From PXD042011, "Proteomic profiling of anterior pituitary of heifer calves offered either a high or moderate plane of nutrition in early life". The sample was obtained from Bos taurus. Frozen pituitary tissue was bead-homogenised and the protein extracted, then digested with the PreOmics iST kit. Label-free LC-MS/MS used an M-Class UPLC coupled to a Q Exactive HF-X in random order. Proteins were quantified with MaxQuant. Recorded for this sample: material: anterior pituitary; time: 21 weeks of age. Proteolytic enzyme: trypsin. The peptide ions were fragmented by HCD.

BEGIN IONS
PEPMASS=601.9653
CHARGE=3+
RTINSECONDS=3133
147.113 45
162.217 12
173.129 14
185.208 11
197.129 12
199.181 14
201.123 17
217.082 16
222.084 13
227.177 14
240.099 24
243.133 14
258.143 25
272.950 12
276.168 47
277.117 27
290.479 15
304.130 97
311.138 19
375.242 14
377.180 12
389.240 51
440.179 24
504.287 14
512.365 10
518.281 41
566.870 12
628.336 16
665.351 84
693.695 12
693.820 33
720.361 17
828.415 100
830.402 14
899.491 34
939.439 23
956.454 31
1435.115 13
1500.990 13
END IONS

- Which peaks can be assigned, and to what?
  {"y1": 147.113, "int ES": 217.082, "int EI": 243.133, "y2-H2O": 258.143, "b2": 276.168, "int FE": 277.117, "int YF": 311.138, "b3": 375.242, "y3": 389.240, "int YFE": 440.179, "b4": 504.287, "y4": 518.281, "y5": 665.351, "b6": 720.361, "y6": 828.415, "b7-H2O": 830.402, "y7-NH3": 939.439, "y7": 956.454}

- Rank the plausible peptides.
  FKVESEQQYFEIEK (very high)

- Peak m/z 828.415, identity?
  At m/z 828.415: y6, corresponding to the last 6 residues (YFEIEK), charge 1+.

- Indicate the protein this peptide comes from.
  Nucleoprotein TPR (TPR, A0AAA9T4R9), residues 122 to 135.

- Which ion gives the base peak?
  The peak at m/z 828.415 is assigned to y6, which represents the last 6 residues (YFEIEK), charge 1+.